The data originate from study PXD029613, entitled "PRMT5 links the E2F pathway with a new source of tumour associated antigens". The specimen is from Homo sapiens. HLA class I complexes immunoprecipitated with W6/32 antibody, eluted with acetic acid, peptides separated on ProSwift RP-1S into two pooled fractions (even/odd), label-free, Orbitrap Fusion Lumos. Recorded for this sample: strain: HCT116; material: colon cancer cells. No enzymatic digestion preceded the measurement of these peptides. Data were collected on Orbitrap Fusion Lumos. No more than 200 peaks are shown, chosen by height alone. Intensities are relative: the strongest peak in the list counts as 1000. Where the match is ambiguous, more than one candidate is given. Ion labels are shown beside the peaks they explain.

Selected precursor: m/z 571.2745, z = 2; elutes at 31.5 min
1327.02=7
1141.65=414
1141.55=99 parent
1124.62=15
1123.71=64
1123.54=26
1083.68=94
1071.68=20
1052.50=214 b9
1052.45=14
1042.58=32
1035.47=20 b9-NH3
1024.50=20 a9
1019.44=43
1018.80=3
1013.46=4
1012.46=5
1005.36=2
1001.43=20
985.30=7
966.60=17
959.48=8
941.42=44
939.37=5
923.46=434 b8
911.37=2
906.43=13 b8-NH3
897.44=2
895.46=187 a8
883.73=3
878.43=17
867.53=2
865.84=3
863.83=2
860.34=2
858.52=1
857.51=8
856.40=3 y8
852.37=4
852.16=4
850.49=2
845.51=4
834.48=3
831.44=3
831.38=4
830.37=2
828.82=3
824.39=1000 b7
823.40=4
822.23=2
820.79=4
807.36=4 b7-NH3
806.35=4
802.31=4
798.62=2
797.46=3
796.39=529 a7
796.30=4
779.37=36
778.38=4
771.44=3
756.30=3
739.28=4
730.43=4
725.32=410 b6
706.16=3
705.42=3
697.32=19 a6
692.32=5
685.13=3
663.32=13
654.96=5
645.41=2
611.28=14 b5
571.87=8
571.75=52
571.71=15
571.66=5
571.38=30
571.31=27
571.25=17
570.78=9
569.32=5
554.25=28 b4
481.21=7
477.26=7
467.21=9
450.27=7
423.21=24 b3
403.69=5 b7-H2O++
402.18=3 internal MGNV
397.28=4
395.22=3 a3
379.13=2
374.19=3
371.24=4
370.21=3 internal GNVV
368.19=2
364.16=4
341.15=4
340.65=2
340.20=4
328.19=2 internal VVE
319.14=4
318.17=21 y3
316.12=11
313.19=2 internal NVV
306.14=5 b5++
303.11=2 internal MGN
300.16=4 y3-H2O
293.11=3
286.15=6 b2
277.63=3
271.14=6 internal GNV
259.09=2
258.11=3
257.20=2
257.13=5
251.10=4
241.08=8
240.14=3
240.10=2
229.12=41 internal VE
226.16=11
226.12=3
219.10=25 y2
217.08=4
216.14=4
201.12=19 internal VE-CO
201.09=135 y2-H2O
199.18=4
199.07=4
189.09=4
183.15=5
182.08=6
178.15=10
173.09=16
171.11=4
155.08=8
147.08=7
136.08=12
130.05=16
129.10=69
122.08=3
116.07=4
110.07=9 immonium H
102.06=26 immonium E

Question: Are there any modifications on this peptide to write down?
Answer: No.

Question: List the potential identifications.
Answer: REHMGNVVEA
Confidence in the match: secure
Lower-ranked matches: none close

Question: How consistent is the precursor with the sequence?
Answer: The calculated value is m/z 571.2746, and the resulting error is -0.1 ppm.